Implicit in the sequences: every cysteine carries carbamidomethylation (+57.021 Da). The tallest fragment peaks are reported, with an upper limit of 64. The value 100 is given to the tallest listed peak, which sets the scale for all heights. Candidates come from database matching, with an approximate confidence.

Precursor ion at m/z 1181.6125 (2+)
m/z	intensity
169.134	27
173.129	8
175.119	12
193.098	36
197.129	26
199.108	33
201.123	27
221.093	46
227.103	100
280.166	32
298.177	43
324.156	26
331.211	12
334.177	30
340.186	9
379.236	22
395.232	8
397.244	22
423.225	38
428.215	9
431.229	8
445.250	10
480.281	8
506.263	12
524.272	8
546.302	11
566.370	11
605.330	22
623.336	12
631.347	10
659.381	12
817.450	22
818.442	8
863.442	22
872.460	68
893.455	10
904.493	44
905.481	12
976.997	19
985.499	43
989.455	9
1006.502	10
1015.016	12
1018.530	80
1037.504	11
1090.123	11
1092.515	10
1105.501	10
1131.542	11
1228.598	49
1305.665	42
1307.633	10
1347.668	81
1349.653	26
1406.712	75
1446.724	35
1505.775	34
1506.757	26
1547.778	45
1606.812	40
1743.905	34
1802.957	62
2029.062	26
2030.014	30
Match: GYLPEPVTVTWNSGTLTNGVRT
ID confidence: 90%
Mods: none; Elemental formula: C105H164N28O34; Monoisotopic mass: 2361.1965 Da; Bonds covered: 9 of 21; Measured neutral mass: 2361.210 Da; Cleavage: one end was not made by the enzyme; Stretches of unproven order: G1-Y2, P6-V7, W11-T17, N18-T22
Peak annotations:
169.134	27	?
173.129	8	?
175.119	12	?
193.098	36	a2
197.129	26	?
199.108	33	?
201.123	27	?
221.093	46	b2
227.103	100	?
280.166	32	int PVT-18
298.177	43	int PVT
324.156	26	int PEP
331.211	12	?
334.177	30	b3
340.186	9	int LPE
379.236	22	?
395.232	8	?
397.244	22	int PVTV
423.225	38	int PEPV
428.215	9	?
431.229	8	b4
445.250	10	?
480.281	8	?
506.263	12	?
524.272	8	int PEPVT
546.302	11	y5
566.370	11	?
605.330	22	?
623.336	12	?
631.347	10	?
659.381	12	?
817.450	22	?
818.442	8	?
863.442	22	?
872.460	68	?
893.455	10	y17-17^2+
904.493	44	?
905.481	12	?
976.997	19	?
985.499	43	?
989.455	9	?
1006.502	10	y19-17^2+
1015.016	12	y19^2+
1018.530	80	?
1037.504	11	?
1090.123	11	?
1092.515	10	?
1105.501	10	?
1131.542	11	?
1228.598	49	?
1305.665	42	y12
1307.633	10	?
1347.668	81	?
1349.653	26	?
1406.712	75	y13
1446.724	35	?
1505.775	34	y14
1506.757	26	?
1547.778	45	?
1606.812	40	y15
1743.905	34	?
1802.957	62	y17
2029.062	26	y19
2030.014	30	?

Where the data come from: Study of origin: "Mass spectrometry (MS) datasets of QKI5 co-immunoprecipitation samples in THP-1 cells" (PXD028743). Sample source (organism): Homo sapiens. Sample details: strain: THP-1; material: nuclear lysate; treatment: anti-QKI5 immunoprecipitation. Enzyme: trypsin. The instrument in this experiment was Q Exactive; ions were fragmented by HCD.